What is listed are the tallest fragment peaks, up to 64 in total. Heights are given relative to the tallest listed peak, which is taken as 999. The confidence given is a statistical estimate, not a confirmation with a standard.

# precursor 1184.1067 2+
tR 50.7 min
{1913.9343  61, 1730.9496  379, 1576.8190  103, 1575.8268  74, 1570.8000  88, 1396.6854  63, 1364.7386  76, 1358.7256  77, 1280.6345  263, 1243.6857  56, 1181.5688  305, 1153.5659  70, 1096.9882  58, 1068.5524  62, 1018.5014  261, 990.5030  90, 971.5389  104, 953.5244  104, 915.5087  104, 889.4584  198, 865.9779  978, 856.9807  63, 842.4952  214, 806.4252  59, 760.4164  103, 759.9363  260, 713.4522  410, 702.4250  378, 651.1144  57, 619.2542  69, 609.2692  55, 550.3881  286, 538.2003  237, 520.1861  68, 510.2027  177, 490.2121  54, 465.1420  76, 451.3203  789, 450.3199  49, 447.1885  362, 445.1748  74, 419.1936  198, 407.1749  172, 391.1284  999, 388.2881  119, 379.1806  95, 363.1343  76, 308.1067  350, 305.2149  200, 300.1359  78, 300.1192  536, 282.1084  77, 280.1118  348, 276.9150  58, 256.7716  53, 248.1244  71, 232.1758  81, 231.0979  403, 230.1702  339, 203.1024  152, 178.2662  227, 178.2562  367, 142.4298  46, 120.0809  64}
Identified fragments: 120.0809 is imm F, 203.1024 is a_2+, 231.0979 is b_2+, 280.1118 is int C(+57.02)F-CO, 305.2149 is cleaved tag, 308.1067 is int C(+57.02)F, 363.1343 is a_3+, 391.1284 is b_3+, 407.1749 is int C(+57.02)FV, 451.3203 is y_1+, 510.2027 is a_4+, 520.1861 is b_4-H2O+, 538.2003 is b_4+, 550.3881 is y_2+, 619.2542 is b_5-H2O+, 713.4522 is y_3+, 759.9363 is y_7++, 760.4164 is int PDDK(+304.21), 806.4252 is int DK(+304.21)EE, 842.4952 is y_4+, 865.9779 is y_9++, 889.4584 is int PDDK(+304.21)E, 915.5087 is y_10++, 953.5244 is y_5-H2O+, 971.5389 is y_5+, 1018.5014 is int PDDK(+304.21)EE, 1396.6854 is b_9+, 1730.9496 is y_9+
Possible peptides:
- TEC(+57.02)FVPDDK(+304.21)EEYVK(+304.21) (high)
Modifications: carbamidomethylation on C3, a TMTpro tag on K9 and a TMTpro tag on K14
Formula: C93[13C]14H165N19[15N]4O34S
Calculated mass: 2366.1961 Da
Precursor mass error: +1.2 ppm
Explained intensity: 61%
Backbone bonds with an ion: 10 of 13
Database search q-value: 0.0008
Protein: Myosin-6 (Myh6, Q02566)
Residues: 35-48
Observed mass: 2366.199 Da
Residues whose order the peaks leave open: T1-E2, P6-D7, D8-K9

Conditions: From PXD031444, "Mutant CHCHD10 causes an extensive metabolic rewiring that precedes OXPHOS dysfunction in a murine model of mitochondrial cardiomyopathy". Sample organism: Mus musculus. Experimental condition: material: heart. The digestion used trypsin. Fragmentation was carried out by HCD, with Orbitrap Fusion Lumos as the instrument.